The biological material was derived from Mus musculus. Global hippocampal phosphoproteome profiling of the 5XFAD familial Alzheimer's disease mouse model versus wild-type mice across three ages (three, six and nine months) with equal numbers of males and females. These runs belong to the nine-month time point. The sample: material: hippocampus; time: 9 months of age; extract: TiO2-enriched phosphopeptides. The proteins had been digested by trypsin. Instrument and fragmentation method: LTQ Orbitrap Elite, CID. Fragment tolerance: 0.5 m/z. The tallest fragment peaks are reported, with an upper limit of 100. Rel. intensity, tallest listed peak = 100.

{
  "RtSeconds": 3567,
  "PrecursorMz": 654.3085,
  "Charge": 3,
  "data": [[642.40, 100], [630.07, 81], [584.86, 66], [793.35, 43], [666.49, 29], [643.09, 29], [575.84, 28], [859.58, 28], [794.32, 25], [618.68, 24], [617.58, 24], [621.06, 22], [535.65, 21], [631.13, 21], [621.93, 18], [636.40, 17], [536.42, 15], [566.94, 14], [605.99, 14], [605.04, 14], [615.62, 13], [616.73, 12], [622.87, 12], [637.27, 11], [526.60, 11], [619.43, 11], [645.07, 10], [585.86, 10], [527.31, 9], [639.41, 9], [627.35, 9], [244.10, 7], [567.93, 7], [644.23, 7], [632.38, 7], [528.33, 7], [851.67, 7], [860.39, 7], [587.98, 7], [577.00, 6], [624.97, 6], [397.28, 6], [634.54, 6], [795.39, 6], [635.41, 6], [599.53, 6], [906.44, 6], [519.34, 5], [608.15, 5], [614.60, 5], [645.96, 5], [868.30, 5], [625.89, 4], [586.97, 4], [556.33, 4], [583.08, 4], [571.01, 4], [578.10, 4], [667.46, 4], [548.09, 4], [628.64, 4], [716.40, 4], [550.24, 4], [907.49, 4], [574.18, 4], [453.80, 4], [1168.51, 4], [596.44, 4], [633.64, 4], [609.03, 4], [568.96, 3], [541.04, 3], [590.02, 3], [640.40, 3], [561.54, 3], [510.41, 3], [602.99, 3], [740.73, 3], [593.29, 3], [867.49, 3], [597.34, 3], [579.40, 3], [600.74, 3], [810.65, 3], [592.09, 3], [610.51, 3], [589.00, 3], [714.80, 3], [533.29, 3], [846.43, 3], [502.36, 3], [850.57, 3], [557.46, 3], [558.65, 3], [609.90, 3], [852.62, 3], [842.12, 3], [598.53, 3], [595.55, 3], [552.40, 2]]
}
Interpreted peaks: 244.10 = y2, 533.29 = y5, 535.65 = b10-H3PO4++, 575.84 = b10-H2O++, 584.86 = b10++, 617.58 = b11-H3PO4++, 666.49 = b11++, 793.35 = y7, 794.32 = y7 iso1, 810.65 = b15-H3PO4++, 859.58 = b15++, 867.49 = b7, 906.44 = y8, 907.49 = y8 iso1, 1168.51 = b10
Proposed sequence: VRS(ph)PPSYSTLYPSSDPK - low; or VRSPPS(ph)YSTLYPSSDPK - very low; or VRSPPSYS(ph)TLYPSSDPK - very low; or VRSPPSY(ph)STLYPSSDPK - very low
Protein: Synaptopodin (Synpo, Q8CC35)
Taxon: Mus musculus
Observed mass: 1959.904 Da